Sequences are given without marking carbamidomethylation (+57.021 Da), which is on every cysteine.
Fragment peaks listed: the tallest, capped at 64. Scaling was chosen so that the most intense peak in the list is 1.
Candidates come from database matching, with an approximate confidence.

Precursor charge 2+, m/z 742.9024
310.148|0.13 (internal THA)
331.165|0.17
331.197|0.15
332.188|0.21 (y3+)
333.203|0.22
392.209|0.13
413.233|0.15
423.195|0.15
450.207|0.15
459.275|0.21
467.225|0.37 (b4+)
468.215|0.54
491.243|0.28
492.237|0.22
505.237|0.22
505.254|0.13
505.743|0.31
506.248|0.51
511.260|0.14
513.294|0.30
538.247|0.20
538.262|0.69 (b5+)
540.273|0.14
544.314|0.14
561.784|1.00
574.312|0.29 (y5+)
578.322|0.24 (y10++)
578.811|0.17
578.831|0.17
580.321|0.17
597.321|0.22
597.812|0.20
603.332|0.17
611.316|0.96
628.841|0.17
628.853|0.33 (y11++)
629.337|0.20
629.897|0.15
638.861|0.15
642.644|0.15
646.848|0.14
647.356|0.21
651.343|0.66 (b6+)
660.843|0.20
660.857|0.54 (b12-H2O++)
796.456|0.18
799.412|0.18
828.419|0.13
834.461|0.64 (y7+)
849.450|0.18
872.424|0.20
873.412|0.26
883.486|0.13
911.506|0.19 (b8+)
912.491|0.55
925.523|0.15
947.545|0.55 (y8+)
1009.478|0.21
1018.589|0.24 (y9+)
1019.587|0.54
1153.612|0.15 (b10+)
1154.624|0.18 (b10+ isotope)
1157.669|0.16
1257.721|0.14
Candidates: {"DLTHAIFILENAK": "99%"}
Mass error: -8.9 ppm
Matched intensity: 31%
Precursor neutral mass: 1483.790 Da
Order not shown by the fragments: D1-L2, F7-I8, L9-E10, N11-K13

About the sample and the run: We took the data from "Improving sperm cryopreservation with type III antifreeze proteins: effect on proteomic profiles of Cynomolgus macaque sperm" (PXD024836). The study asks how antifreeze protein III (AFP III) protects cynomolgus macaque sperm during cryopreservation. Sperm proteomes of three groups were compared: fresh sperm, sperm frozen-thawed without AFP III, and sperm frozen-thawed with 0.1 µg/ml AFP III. Proteins were cut into peptides with trypsin. Instrument for these spectra: timsTOF Pro.